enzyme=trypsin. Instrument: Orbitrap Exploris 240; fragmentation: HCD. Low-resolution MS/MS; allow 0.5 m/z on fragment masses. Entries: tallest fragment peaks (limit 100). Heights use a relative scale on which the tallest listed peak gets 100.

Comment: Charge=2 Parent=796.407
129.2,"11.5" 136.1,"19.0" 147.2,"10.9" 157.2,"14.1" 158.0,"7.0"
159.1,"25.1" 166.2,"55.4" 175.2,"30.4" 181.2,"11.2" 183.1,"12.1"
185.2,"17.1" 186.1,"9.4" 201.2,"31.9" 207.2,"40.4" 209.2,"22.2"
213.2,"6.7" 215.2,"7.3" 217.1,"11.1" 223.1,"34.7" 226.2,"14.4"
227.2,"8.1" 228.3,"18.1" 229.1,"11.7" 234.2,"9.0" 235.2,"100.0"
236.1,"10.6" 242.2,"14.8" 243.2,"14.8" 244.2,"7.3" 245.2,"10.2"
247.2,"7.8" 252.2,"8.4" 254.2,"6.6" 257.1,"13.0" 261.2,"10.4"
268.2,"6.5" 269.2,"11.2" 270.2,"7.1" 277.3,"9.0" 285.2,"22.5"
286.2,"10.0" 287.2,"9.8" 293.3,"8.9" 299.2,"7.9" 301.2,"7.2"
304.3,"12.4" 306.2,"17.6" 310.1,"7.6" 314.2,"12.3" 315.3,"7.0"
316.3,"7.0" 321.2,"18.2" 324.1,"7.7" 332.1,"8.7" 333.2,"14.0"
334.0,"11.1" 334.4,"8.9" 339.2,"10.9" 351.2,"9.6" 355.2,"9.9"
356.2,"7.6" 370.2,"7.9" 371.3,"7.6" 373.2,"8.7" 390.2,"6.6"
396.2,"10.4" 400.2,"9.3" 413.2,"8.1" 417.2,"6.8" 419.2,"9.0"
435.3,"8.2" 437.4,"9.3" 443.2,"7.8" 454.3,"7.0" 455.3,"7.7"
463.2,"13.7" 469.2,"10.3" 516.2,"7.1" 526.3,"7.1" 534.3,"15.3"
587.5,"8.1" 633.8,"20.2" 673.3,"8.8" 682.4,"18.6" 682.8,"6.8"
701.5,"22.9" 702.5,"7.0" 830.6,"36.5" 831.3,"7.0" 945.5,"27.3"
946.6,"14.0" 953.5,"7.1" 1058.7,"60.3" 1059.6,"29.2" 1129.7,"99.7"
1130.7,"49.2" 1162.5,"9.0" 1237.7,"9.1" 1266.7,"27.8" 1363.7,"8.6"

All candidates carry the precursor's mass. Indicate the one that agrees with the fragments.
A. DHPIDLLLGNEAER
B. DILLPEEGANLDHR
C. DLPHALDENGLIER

Choice C (DLPHALDENGLIER). Matched b and y ions per candidate: 4 for A, 5 for B and 16 for C.

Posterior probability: 99%
Explained peaks: 1129.7 y10, 1058.7 y9, 1130.7 y10 M+1, 830.6 y7, 201.2 a2, 175.2 y1, 1059.6 y9 M+1, 1266.7 y11, 945.5 y8, 701.5 y6, 682.4 y12^2, 534.3 b5, 157.2 y1-H2O, 946.6 y8 M+1, 463.2 b4, 304.3 y2, 1363.7 y12, 435.3 a4, 587.5 y5, 516.2 b5-H2O, 702.5 y6 M+1